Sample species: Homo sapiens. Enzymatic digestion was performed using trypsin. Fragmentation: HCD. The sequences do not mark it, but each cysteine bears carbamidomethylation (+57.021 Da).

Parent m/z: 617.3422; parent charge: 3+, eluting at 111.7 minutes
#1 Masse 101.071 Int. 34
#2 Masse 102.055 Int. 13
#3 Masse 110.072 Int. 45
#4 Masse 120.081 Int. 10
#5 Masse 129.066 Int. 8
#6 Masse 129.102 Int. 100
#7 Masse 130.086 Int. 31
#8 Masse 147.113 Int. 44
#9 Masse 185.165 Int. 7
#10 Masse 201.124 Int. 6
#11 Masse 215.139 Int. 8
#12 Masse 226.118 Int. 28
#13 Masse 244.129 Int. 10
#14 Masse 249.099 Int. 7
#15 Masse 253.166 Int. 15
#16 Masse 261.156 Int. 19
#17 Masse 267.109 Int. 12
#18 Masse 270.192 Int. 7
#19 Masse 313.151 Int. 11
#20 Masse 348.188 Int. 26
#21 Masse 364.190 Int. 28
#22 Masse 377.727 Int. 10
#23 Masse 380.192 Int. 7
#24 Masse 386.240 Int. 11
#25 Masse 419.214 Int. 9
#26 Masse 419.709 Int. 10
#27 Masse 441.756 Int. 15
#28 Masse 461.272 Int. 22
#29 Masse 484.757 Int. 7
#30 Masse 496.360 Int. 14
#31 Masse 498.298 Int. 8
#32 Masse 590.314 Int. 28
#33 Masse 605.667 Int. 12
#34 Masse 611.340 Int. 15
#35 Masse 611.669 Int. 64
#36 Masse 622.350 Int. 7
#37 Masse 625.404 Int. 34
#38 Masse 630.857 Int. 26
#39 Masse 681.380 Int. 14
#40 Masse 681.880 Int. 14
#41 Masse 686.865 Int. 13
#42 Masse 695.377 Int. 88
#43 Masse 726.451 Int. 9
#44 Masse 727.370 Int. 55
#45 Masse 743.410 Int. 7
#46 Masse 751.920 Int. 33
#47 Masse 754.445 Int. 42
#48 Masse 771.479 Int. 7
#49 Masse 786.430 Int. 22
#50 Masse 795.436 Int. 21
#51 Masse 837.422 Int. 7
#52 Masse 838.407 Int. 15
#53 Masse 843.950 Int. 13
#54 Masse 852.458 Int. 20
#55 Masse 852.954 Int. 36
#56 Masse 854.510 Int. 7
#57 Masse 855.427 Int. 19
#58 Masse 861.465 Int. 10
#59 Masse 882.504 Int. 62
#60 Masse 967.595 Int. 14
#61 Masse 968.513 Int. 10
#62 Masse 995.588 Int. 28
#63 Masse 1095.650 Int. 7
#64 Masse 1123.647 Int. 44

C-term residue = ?
Residue: lysine (K).

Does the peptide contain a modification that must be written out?
Negative.

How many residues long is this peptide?
The peptide is 15 residues long.

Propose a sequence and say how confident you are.
IRLLEEQLQHEISNK [near certain, 99%]

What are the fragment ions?
imm Q at 101.071, imm E at 102.055, imm H at 110.072, y1-H2O+ at 129.102, y1-NH3+ at 130.086, y1+ at 147.113, int(IS) at 201.124, y2-NH3+ at 244.129, int(HE-H2O) at 249.099, b2-NH3+ at 253.166, y2+ at 261.156, int(HE) at 267.109, b2+ at 270.192, y3+ at 348.188, y6++ at 364.190, b6++ at 377.727, int(HEI) at 380.192, y7-H2O++ at 419.214, y7-NH3++ at 419.709, b7++ at 441.756, y4+ at 461.272, y8++ at 484.757, b4+ at 496.360, b8++ at 498.298, y5+ at 590.314, precursor-H2O+++ at 611.340, precursor-NH3+++ at 611.669, b10-NH3++ at 622.350, b5+ at 625.404, b10++ at 630.857, b11-NH3++ at 686.865, b11++ at 695.377, a6+ at 726.451, y6+ at 727.370, b12-NH3++ at 743.410, b12++ at 751.920, b6+ at 754.445, b13-H2O++ at 786.430, b13++ at 795.436, y7-H2O+ at 837.422, y7-NH3+ at 838.407, b14-NH3++ at 843.950, b14++ at 852.458, b14++ M+1 at 852.954, a7+ at 854.510, y7+ at 855.427, b7+ at 882.504, a8+ at 967.595, y8+ at 968.513, b8+ at 995.588, a9+ at 1095.650, b9+ at 1123.647

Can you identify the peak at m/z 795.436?
The identity of the m/z 795.436 peak is b13++: the first 13 residues (IRLLEEQLQHEIS), charge 2+.

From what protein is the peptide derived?
Kinectin (KTN1, Q86UP2), residues 682 to 696.